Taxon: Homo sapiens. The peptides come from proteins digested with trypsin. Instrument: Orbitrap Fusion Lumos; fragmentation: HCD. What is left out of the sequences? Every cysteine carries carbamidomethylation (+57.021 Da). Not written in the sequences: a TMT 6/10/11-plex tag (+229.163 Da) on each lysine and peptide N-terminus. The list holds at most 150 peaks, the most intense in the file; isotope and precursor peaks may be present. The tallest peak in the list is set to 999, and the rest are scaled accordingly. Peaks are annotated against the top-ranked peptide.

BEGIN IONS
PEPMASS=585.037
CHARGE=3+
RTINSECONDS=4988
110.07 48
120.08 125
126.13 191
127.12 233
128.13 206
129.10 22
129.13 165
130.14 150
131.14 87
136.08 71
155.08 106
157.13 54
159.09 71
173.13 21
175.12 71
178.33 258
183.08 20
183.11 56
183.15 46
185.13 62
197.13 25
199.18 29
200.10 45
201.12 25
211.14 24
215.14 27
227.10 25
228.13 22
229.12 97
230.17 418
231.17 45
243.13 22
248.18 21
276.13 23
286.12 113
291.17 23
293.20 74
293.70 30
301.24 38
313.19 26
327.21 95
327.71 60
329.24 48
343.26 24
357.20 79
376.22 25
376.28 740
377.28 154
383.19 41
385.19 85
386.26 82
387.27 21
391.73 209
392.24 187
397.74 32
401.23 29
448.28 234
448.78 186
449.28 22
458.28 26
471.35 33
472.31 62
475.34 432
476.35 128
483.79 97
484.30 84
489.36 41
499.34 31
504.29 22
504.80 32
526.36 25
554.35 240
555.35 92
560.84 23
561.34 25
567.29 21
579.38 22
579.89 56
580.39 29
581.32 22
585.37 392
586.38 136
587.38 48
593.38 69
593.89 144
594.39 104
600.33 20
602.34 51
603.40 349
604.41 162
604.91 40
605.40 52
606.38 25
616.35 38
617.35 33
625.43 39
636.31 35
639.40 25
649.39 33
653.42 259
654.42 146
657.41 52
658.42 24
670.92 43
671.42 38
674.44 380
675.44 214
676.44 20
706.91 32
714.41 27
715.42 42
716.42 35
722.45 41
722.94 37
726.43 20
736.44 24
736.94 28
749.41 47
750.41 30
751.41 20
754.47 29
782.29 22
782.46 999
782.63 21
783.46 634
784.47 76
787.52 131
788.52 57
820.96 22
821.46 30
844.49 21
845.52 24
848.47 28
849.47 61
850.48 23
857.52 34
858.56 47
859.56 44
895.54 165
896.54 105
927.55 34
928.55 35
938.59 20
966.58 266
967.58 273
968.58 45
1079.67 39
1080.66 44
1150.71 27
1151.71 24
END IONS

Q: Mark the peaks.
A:
376.28  y1 +K
475.34  y2 +V
603.40  y3 +Q
674.44  y4 +A
787.52  y5 +L
858.56  y6 +A
329.24  b1 +V
386.26  b2 +G
554.35  b4 +PA
653.42  b5 +V
782.46  b6 +E
895.54  b7 +L
966.58  b8 +A
1079.67  b9 +L
1150.71  b10 +A
657.41  y4-NH3
301.24  a1
625.43  a5
754.47  a6
155.08  int(GP)
157.13  int(LA-CO)
185.13  int(LA)
200.10  int(AQ)
201.12  int(VE-CO)
215.14  int(EL-CO)
228.13  int(QV)
229.12  int(VE)
243.13  int(EL)
313.19  int(LAQ)
230.17  tag ion
126.13  reporter ion
127.12  reporter ion
128.13  reporter ion
129.13  reporter ion
130.14  reporter ion
131.14  reporter ion
231.17  tag ion M+1
377.28  y1 M+1
387.27  b2 M+1
476.35  y2 M+1
555.35  b4 M+1
604.41  y3 M+1
654.42  b5 M+1
658.42  y4-NH3 M+1
675.44  y4 M+1
676.44  y4 M+2
783.46  b6 M+1
784.47  b6 M+2
788.52  y5 M+1
859.56  y6 M+1
896.54  b7 M+1
967.58  b8 M+1
968.58  b8 M+2
1080.66  b9 M+1
1151.71  b10 M+1

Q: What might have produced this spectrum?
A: VGPAVELALAQVK 0.99

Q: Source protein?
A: Atrial natriuretic peptide receptor 1 (NPR1, P16066), residues 55 to 67.

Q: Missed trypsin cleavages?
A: The peptide contains none.